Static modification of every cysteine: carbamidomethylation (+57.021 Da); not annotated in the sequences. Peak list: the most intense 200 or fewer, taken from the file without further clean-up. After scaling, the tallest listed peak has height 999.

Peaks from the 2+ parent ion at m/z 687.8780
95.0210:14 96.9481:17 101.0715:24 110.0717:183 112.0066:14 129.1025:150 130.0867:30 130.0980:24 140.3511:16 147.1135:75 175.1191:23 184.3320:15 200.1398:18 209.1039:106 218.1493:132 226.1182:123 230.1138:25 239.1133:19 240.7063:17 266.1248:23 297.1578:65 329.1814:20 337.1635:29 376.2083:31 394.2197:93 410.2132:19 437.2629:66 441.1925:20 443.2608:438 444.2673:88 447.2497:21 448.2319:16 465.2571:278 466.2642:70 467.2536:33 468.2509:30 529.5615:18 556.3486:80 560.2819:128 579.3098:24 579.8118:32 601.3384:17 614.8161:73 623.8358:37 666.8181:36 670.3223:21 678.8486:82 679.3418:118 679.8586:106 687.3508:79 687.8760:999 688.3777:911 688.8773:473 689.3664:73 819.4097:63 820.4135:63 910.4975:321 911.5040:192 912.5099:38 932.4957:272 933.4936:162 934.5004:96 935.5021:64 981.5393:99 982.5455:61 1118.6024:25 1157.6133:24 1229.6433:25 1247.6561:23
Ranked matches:
1) KGAHAPQELPQAK (0.99)
Modified residues: none
Chemical formula: C60H99N19O18
Matched intensity: 87%
Bond coverage: 8 of 12
Neutral mass: 1373.741 Da
Stretches of unproven order: G2-A3, P6-E8, P10-Q11
Peaks accounted for: p^2+ at 687.88; p^2+ 13C at 688.38; p^2+ 13C2 at 688.88; y4 at 443.26; y8 at 910.50; b5 at 465.26; b9 at 932.50; y8 13C at 911.50; immonium H at 110.07; b9 13C at 933.49; y1-18 at 129.10; y2 at 218.15; int PQ at 226.12; int AH at 209.10; y9 at 981.54; b9 13C2 at 934.50; b4 at 394.22; y4 13C at 444.27; y5 at 556.35; y1 at 147.11; b12^2+ at 614.82; b5 13C at 466.26; a5 at 437.26; int APQ at 297.16; b9 13C3 at 935.50; b8 13C at 820.41; b8 at 819.41; y9 13C at 982.55; y8 13C2 at 912.51; y12^2+ at 623.84; b11^2+ 13C at 579.81; b4-18 at 376.21; y1-17 at 130.09; int GAHA at 337.16; y10 at 1118.60; y12-17 at 1229.64; b11 at 1157.61; b11^2+ at 579.31; immonium Q at 101.07; int GAH at 266.12; b5-18 at 447.25; y3-17 at 329.18; b8^2+ at 410.21; y2-18 at 200.14; b5-17 at 448.23

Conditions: Sampled organism(s): Homo sapiens. Sample conditions: method: label-free. Protease for the digest: trypsin. The fragmentation method was HCD.